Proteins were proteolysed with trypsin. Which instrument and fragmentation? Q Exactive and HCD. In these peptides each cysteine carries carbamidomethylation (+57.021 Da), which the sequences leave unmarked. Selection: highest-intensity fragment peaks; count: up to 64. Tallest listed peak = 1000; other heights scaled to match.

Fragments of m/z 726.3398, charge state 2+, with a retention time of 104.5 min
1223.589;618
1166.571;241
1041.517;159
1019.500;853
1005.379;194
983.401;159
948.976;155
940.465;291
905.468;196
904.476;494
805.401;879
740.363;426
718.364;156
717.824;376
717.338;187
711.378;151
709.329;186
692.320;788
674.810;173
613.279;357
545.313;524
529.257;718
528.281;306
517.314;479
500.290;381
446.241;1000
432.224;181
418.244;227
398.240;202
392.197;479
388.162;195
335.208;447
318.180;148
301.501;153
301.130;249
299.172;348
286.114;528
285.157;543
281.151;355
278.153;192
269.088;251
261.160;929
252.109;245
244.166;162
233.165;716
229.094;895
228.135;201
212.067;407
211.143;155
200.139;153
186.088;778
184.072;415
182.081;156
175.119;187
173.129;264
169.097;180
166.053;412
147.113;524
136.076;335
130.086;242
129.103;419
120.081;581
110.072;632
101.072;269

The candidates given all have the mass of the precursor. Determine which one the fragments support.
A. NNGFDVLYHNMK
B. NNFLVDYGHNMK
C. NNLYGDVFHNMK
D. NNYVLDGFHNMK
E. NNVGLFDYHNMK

Choice A (NNGFDVLYHNMK). The number of matched b and y ions is 12 for A, 6 for B, 6 for C, 6 for D and 7 for E.

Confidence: secure, 99%
Ion assignments: Imm-H = 110.072, Imm-F = 120.081, y1-H2O = 129.103, y1-NH3 = 130.086, Imm-Y = 136.076, y1 = 147.113, b2-NH3 = 212.067, b2 = 229.094, int. HN = 252.109, b3-NH3 = 269.088, y2 = 278.153, b3 = 286.114, int. YH = 301.130, y3 = 392.197, y4 = 529.257, y5 = 692.320, precursor-H2O^2+ = 717.338, precursor-NH3^2+ = 717.824, y6 = 805.401, y7 = 904.476, y8 = 1019.500, y9 = 1166.571, y10 = 1223.589